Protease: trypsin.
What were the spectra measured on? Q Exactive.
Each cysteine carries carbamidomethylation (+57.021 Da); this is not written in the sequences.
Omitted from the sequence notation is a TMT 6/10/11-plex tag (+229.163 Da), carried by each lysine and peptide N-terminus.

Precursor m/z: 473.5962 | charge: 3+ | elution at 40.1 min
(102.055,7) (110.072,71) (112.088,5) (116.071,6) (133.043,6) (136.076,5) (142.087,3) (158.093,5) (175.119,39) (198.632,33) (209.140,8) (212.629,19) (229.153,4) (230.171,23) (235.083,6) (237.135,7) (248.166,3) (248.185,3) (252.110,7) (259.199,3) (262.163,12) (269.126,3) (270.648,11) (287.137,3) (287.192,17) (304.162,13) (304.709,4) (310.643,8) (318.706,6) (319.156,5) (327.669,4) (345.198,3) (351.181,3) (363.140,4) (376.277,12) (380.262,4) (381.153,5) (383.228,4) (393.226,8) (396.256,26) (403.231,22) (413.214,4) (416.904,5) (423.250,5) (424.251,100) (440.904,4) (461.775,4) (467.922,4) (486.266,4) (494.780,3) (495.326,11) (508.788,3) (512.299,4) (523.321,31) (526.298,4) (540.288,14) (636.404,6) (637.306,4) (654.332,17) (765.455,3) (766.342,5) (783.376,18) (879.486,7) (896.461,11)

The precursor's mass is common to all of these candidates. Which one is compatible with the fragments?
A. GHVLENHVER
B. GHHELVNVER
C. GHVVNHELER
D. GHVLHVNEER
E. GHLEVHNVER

(A)

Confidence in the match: near certain, 99%
What each peak is:
102.055	imm(E)
110.072	imm(H)
112.088	imm(R-NH3)
158.093	y1-NH3
175.119	y1
209.140	int HV-CO
212.629	b2^2
230.171	intact tag
237.135	int HV
252.110	int NH
259.199	a1
262.163	b3^2
270.648	y4^2
287.137	y2-NH3
287.192	b1
304.162	y2
318.706	b4^2
319.156	y5-NH3^2
327.669	y5^2
351.181	int NHV
363.140	int ENH-H2O
381.153	int ENH
383.228	b5^2
396.256	a2
403.231	y3
424.251	b2
467.922	prec-NH3^3
495.326	a3
523.321	b3
540.288	y4
636.404	b4
637.306	y5-NH3
654.332	y5
766.342	y6-NH3
783.376	y6
879.486	b6
896.461	y7